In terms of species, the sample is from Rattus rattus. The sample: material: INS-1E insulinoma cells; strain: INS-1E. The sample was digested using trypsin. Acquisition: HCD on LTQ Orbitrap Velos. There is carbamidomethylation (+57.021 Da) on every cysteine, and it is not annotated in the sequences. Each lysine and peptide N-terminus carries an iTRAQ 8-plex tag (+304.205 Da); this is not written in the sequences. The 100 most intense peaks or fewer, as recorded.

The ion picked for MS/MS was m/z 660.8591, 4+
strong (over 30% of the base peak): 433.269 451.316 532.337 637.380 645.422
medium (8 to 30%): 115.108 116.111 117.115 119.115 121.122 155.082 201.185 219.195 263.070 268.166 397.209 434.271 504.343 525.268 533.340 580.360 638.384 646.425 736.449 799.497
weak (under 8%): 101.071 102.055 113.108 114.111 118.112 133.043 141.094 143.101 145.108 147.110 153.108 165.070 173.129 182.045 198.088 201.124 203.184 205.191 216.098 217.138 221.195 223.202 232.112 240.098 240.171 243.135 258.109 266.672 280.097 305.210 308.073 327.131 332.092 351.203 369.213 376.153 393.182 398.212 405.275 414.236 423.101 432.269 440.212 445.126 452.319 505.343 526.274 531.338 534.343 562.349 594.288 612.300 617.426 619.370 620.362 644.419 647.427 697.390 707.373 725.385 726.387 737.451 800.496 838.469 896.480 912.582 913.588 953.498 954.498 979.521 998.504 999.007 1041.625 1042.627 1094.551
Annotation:
y1 +K 451.316
y2 +E 580.360
y3 +G 637.380
y4 +V 736.449
y5 +C 896.480
y15++ 998.504
b1 +Q 433.269
b2 +V 532.337
b3 +I 645.422
b5 +PG 799.497
b6 +L 912.582
b7 +E 1041.625
y2-H2O 562.349
y3-H2O 619.370
y6-CH4SO 979.521
y7-CH4SO 1094.551
a1 405.275
a2 504.343
a3 617.426
int. PG 155.082
int. SL-CO 173.129
int. QS-H2O 198.088
int. SL 201.124
int. QS 216.098
int. EQ-H2O 240.098
int. LE 243.135
int. EQ 258.109
int. DM[Oxidation] 263.070
int. IPG 268.166
int. M[Oxidation]C 308.073
int. LDM[Oxidation] 376.153
int. PGLE 397.209
int. DM[Oxidation]C 423.101
int. PGLEQ 525.268
int. PGLEQS 612.300
imm Q 101.071
imm E 102.055
imm C(cam) 133.043
intact tag 305.210
tag reporter 113.108
tag reporter 114.111
tag reporter 115.108
tag reporter 116.111
tag reporter 117.115
tag reporter 118.112
tag reporter 119.115
tag reporter 121.122
int. PGLE isotope 398.212
b1 isotope 434.271
y1 isotope 452.319
a2 isotope 505.343
int. PGLEQ isotope 526.274
b2 isotope 533.340
b2 2nd isotope 534.343
y3-H2O isotope 620.362
y3 isotope 638.384
b3 isotope 646.425
b3 2nd isotope 647.427
y4 isotope 737.451
b5 isotope 800.496
b6 isotope 913.588
y15++ isotope 999.007
b7 isotope 1042.627
Match: QVIPGLEQSLLDM[Oxidation]CVGEK 0.99
Molecular formula: C100[13C]14H194N28[15N]2O36S2
Bond coverage: 11 of 17
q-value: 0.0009
From protein: peptidylprolyl isomerase (Fkbp11, A6KCA2)
Protein positions: 91-108
Neutral mass: 2639.407 Da
Residues whose order the peaks leave open: P4-G5, Q8-M13